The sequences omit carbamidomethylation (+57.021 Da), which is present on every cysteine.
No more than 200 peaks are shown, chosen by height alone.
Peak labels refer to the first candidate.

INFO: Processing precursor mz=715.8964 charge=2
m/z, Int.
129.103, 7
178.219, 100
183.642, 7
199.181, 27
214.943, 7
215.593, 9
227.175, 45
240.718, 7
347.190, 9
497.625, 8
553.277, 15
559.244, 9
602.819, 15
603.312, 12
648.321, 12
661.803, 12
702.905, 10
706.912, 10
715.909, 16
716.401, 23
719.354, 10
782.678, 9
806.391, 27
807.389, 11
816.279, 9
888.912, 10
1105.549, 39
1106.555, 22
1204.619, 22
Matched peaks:
- b2, 227.175
- y10, 1105.549
- a2, 199.181
- y8, 806.391
- y10+i, 1106.555
- y11, 1204.619
- y10²⁺, 553.277
- y11²⁺, 602.819
- y6, 648.321
- y8+i, 807.389
- y7, 719.354
- y3, 347.190
- y1-H2O, 129.103
Hits:
  LLVGK[GG]SASVDAEK 99%
Molecular formula: C61H107N17O22
Intensity explained: 50%
Precursor neutral mass: 1429.778 Da
Order not shown by the fragments: G4-K5, S8-D10, A11-K13

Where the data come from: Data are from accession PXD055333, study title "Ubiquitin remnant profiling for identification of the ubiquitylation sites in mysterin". Organism: Homo sapiens. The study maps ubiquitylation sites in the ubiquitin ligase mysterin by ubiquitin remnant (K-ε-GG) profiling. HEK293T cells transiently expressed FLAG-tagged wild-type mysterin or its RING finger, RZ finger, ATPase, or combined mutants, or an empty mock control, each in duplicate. Conditions of this sample: strain: HEK293T; material: cells; genotype: mysterin wild type overexpression; extract: K-ε-GG ubiquitin remnant peptide enrichment. Proteins were digested with trypsin. Spectra were recorded on Orbitrap Fusion Lumos using HCD fragmentation.